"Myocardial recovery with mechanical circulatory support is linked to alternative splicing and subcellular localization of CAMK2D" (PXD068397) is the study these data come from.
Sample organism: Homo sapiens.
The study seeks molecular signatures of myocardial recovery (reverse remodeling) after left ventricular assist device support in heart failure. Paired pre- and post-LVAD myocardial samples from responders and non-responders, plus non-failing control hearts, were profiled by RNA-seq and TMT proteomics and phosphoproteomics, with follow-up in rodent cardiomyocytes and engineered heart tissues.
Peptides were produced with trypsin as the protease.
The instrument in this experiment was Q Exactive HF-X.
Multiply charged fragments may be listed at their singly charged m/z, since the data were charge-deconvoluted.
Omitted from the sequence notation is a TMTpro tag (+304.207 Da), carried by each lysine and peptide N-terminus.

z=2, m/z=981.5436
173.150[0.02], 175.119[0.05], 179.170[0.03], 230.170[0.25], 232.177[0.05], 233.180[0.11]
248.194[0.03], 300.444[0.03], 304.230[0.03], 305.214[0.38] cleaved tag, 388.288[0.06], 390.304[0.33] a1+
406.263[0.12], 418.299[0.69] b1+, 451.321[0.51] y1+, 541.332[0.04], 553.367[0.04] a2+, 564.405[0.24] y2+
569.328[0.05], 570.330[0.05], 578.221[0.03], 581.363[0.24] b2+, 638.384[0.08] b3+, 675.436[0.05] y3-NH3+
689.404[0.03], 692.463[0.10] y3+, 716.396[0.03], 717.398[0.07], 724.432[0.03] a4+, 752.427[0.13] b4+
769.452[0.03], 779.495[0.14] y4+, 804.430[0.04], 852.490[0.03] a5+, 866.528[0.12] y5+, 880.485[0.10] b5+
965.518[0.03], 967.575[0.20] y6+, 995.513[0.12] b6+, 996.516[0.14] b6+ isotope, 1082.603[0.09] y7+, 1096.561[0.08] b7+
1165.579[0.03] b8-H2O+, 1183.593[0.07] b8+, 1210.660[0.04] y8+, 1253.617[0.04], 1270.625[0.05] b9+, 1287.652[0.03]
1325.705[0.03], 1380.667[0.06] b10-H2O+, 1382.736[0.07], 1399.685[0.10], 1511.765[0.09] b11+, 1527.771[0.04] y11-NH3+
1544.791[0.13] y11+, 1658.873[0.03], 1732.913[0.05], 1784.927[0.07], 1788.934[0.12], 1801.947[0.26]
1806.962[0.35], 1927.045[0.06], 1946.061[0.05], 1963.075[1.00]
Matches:
#1 IYGNQDTSSQLK - 0.99
Elemental formula: C73[13C]14H142N18[15N]4O28; Calculated monoisotopic mass: 1961.0715 Da; Precursor mass error: +0.6 ppm; Share of listed intensity explained: 56%; Backbone bonds with an ion: 11 of 11; Neutral mass: 1961.073 Da; Residues whose order the peaks leave open: none